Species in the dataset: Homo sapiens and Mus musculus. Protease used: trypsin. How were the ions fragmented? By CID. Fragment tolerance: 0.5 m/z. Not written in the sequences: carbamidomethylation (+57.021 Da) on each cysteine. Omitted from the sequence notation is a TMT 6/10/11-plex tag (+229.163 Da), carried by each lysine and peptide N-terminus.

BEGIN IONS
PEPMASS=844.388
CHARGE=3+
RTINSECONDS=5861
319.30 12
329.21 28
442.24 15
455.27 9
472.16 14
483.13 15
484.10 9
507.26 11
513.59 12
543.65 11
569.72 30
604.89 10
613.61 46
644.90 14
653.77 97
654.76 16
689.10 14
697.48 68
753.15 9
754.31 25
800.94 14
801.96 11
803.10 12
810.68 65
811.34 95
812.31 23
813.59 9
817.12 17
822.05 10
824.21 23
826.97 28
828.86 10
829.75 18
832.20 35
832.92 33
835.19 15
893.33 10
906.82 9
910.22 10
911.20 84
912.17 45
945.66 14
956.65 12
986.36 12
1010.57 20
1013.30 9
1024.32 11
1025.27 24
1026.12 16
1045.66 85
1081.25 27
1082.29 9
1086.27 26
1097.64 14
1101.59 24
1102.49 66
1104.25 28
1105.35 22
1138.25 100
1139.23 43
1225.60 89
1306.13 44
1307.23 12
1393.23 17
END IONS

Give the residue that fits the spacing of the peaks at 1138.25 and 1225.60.
The difference is 87.35, which corresponds to serine (S), residue mass 87.03.

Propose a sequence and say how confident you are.
DTTSFEDISPQGISDDSSTGSR, 99%

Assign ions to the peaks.
- y5, 507.26
- y13++, 653.77
- y14++, 697.48
- b12++ or y15++, 754.31
- b13++, 810.68
- y16++, 811.34
- y8, 824.21
- b6, 910.22
- y9, 911.20
- y9 iso1, 912.17
- b17++, 1013.30
- y10, 1024.32
- b7, 1025.27
- b7 iso1, 1026.12
- y11, 1081.25
- y11 iso1, 1082.29
- b8, 1138.25
- b8 iso1, 1139.23
- b9, 1225.60